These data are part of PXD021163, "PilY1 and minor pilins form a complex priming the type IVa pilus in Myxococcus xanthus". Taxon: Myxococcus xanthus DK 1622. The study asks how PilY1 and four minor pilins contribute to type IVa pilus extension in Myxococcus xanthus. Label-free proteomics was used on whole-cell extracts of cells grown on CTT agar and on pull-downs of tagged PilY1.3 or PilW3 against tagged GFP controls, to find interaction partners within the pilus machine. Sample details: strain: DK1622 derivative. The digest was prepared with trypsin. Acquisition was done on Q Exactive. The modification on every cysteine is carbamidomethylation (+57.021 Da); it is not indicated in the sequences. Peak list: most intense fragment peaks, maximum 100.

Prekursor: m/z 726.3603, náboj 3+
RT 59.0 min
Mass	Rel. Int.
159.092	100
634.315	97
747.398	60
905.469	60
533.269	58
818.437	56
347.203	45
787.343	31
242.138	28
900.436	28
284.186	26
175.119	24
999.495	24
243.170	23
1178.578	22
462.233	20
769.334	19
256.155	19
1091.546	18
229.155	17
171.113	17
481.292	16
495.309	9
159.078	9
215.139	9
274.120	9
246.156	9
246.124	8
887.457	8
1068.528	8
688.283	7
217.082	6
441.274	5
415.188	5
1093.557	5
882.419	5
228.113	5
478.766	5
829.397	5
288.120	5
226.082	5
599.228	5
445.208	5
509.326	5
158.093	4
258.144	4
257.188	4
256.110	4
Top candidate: VASEGDEVLVSWSALTADTAR, 0.99
Modifications: none
Precursor error: -2.6 ppm
Intensity explained: 80%
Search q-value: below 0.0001
Protein: Uncharacterized protein (MXAN_5391, Q1D1D5)
Taxon: Myxococcus xanthus
Observed mass: 2176.059 Da
Order not fixed by the main ion series: V1-A2, E4-E7
Labelled peaks: y1 (175.119) | y2 (246.156) | y3 (347.203) | y4 (462.233) | y5 (533.269) | y6 (634.315) | y7 (747.398) | y8 (818.437) | y9 (905.469) | y10 (1091.546) | y11 (1178.578) | b2 (171.113) | b3 (258.144) | b7 (688.283) | b8 (787.343) | b9 (900.436) | b10 (999.495) | y1-17 (158.093) | y4-17 (445.208) | y9-18 (887.457) | b8-18 (769.334) | b9-18 (882.419) | b11-18 (1068.528) | int. LT (215.139) | int. SE (217.082) | int. SW-28 (246.124) | int. SW-18 (256.110) | int. SW (274.120) | int. ASE (288.120) | W immonium (159.092)